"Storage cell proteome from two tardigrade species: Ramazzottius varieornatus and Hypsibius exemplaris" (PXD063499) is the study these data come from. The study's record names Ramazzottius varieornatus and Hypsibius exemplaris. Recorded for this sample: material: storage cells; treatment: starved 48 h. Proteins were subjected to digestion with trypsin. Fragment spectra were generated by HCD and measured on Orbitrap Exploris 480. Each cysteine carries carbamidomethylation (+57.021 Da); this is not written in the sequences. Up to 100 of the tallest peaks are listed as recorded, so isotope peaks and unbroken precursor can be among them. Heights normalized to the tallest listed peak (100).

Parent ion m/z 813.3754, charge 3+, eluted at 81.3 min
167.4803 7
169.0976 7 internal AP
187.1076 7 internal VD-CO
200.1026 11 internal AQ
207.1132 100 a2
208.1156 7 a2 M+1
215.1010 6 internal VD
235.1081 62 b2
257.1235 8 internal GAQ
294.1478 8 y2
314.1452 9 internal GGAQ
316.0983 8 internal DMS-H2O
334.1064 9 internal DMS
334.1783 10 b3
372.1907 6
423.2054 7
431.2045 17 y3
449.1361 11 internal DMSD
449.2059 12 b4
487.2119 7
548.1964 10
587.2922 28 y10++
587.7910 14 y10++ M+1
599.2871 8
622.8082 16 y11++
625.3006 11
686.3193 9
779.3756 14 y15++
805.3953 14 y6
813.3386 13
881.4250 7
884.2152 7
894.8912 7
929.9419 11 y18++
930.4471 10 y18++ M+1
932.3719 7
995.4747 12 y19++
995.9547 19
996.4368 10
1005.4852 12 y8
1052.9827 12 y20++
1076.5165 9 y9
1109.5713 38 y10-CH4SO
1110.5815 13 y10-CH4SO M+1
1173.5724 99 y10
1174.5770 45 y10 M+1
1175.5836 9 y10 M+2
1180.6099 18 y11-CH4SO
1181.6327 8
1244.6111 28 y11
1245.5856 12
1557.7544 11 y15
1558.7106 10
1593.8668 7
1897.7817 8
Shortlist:
  SFVDMSDVGGAQAPAAEVQFHM[+15.9949]K - confident, 99%
Modifications: oxidation on M22 | Elemental formula: C105H160N28O35S2 | Calculated monoisotopic mass: 2437.1042 Da | Mass error: +0.1 ppm | Explained intensity: 80% | Backbone bonds with an ion: 12 of 22 | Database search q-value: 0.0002 | Measured neutral mass: 2437.104 Da